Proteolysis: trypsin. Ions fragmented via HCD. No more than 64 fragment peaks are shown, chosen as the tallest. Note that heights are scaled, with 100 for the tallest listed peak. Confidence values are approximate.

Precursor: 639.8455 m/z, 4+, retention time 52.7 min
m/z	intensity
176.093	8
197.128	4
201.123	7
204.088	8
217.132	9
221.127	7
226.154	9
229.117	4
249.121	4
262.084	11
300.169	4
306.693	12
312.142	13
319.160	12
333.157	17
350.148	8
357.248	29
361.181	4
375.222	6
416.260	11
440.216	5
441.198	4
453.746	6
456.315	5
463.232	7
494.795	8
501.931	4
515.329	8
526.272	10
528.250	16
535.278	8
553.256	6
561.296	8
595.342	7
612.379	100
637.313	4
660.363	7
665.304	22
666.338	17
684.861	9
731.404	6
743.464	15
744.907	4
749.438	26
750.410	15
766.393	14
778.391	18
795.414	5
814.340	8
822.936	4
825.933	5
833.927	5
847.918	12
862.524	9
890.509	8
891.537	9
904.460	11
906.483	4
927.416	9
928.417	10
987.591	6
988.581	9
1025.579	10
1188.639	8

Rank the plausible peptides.
NRQEHLKYWLYYLHPVLQR - firm

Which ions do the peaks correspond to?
[(197.128, "internal PV"), (300.169, "internal WL"), (306.693, "y5(2+)"), (333.157, "b5(2+)"), (350.148, "internal YW"), (375.222, "y6(2+)"), (416.260, "y3"), (440.216, "internal LYY"), (453.746, "b7(2+)"), (463.232, "internal YWL"), (515.329, "y4"), (526.272, "b8-18(2+)"), (528.250, "b4"), (535.278, "b8(2+)"), (612.379, "y5"), (637.313, "a5"), (665.304, "b5"), (684.861, "b10(2+)"), (749.438, "y6"), (766.393, "b11(2+)"), (778.391, "b6"), (825.933, "y12(2+)"), (847.918, "b12(2+)"), (862.524, "y7"), (904.460, "b13(2+)"), (906.483, "b7"), (1025.579, "y8"), (1188.639, "y9")]